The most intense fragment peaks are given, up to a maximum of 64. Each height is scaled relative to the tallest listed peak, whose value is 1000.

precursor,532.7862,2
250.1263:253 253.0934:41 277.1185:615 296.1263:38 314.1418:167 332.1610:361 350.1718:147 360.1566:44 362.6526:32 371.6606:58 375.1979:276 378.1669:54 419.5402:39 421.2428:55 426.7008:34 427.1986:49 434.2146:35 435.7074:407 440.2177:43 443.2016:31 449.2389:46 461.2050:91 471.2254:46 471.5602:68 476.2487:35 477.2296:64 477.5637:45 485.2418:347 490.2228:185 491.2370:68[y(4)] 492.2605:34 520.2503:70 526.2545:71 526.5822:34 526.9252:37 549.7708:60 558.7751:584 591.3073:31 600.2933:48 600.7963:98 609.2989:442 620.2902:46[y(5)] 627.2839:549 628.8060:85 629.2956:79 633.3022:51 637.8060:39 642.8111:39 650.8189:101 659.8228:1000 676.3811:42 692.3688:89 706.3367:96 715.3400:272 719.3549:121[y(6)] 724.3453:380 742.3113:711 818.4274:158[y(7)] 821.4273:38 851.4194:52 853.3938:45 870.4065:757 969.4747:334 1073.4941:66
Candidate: VFVVEDQTK - 90%
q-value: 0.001; Stretches of unproven order: V1-F2, D6-K9
Probably co-isolated: FETTFVKDHDEAR, 3+, precursor 532.26. Ions: b(2) 277.1185, y(3) 375.1979, b(3) 378.1669, y(4) 490.2228, y(5) 627.2839, y(6) 742.3113, y(7) 870.4065, y(8) 969.4747

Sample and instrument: The sample analysed here came from Myxococcus xanthus. Sample details: material: cells; treatment: biotin 100 µM and cephalexin 35 µg/ml; time: 4 h; medium: 1% CTT liquid medium; extract: streptavidin enrichment of biotinylated proteins, on-bead tryptic digest. Peptides were produced with trypsin as the protease. Spectra from Orbitrap Exploris 480, fragmentation method HCD.